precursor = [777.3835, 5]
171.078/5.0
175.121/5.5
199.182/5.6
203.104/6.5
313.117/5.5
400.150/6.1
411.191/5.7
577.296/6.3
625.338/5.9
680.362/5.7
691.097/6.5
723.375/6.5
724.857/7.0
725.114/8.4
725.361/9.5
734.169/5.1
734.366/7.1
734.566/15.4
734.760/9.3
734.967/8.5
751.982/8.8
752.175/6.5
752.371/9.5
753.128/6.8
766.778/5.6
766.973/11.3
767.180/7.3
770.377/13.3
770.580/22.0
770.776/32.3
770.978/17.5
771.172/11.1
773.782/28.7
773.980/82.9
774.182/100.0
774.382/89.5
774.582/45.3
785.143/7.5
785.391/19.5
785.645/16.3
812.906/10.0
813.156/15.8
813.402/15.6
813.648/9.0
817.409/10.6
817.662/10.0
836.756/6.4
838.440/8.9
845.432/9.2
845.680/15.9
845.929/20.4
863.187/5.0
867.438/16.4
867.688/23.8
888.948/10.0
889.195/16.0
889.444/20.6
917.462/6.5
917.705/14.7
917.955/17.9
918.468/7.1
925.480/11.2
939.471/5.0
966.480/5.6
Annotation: y1 +R 175.12 | y18³⁺ 680.36 | y19³⁺ +E 723.38 | y15-H2O²⁺ 889.44 | b3-H2O 313.12 | b4-H2O 400.15 | parent-H2O⁵⁺ 773.78 | parent-NH3⁵⁺ 773.98 | parent-NH3⁵⁺+i 774.18 | parent-NH3⁵⁺+2i 774.38 | parent-NH3⁵⁺+3i 774.58
Peptide: ESNSSLQLQHHDTTHEAATYGSMRPYRESPLLAR - 60%
Precursor neutral mass: 3881.881 Da

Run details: Sampled organism(s): Homo sapiens. The peptides result from digestion with trypsin. The method of fragmentation was HCD.